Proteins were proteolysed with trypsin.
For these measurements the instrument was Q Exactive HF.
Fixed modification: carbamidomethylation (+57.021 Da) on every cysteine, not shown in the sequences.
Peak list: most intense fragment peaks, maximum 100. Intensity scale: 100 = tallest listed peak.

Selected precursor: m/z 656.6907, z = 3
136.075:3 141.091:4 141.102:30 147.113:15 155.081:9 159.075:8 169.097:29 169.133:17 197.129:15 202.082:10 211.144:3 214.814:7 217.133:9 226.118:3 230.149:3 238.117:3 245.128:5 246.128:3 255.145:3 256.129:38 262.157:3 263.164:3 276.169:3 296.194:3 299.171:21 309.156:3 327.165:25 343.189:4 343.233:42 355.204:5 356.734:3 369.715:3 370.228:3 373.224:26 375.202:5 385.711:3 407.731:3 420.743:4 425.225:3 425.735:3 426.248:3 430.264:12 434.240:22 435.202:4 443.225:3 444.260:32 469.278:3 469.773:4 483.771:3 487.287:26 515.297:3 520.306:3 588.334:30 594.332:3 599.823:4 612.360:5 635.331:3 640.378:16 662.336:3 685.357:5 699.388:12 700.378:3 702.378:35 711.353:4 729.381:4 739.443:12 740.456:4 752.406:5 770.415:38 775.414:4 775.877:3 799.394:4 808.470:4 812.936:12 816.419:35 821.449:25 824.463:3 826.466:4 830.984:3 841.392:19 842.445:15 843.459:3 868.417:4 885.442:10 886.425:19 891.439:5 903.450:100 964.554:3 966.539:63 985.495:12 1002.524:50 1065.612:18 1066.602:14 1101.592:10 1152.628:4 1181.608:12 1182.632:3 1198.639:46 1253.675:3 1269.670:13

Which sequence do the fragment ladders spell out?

The neutral mass of the precursor (m/z 656.6907, 3+) is 1967.050 Da.

y-ion series, C-terminus onward, starting at 19.018 (water plus a proton):
y1 147.113: +128.095 = K
y3 343.233: +196.120 = possibly P + V (order not shown)
y4 430.264: +87.031 = S
y5 487.287: +57.023 = G
y6 588.334: +101.047 = T
y7 702.378: +114.044 = N
y8 816.419: +114.041 = N
y9 903.450: +87.031 = S
y10 1002.524: +99.074 = V
y11 1101.592: +99.068 = V
y12 1198.639: +97.047 = P
y13 1269.670: +71.031 = A
MH+ - last y ion: 698.39 = a gap, left open

b series, read from the N-terminus, starting from a proton (1.007):
b2 159.075: +158.068 = possibly A + S, or G + T (order not shown)
b3 256.129: +97.054 = P
b4 327.165: +71.036 = A
b? 699.388: +372.223 = a gap, left open
b? 770.415: +71.027 = A
b? 966.539: +196.124 = possibly P + V (order not shown)
b? 1065.612: +99.073 = V
b? 1152.628: +87.016 = S

Putting the steps together: [gap 158.068]PA[gap 372.223]APVVSNNTGS[gap 196.120]K. This is not a full sequence.

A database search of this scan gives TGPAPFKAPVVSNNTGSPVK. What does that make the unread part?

158.068 = TG (calculated 158.069)
372.223 = PFK (calculated 372.216)
196.120 = PV (calculated 196.121)
Whole peptide: calculated 1967.048 Da, measured 1967.050.

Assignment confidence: 99%
Interpreted peaks:
141.102  int(PA-CO)
147.113  y1
155.081  int(GP)
159.075  b2
169.097  int(PA)
169.133  int(PV-CO)
197.129  int(PV)
202.082  int(SN)
217.133  int(PF-CO)
226.118  int(GPA)
238.117  b3-H2O
245.128  int(PF)
256.129  b3
276.169  int(FK)
296.194  int(PVV)
299.171  a4
309.156  b4-H2O
327.165  b4
343.233  y3
373.224  int(PFK)
385.711  b8++
430.264  y4
434.240  b9++
443.225  y9-H2O++
444.260  int(APFK)
469.278  y5-H2O
483.771  b10++
487.287  y5
588.334  y6
599.823  y12++
640.378  int(PFKAPV)
685.357  y7-NH3
699.388  b7
702.378  y7
752.406  b8-H2O
770.415  b8
799.394  y8-NH3
812.936  y16-NH3++
816.419  y8
821.449  y16++
885.442  y9-H2O
886.425  y9-NH3
903.450  y9
966.539  b10
985.495  y10-NH3
1002.524  y10
1065.612  b11
1101.592  y11
1152.628  b12
1181.608  y12-NH3
1198.639  y12
1269.670  y13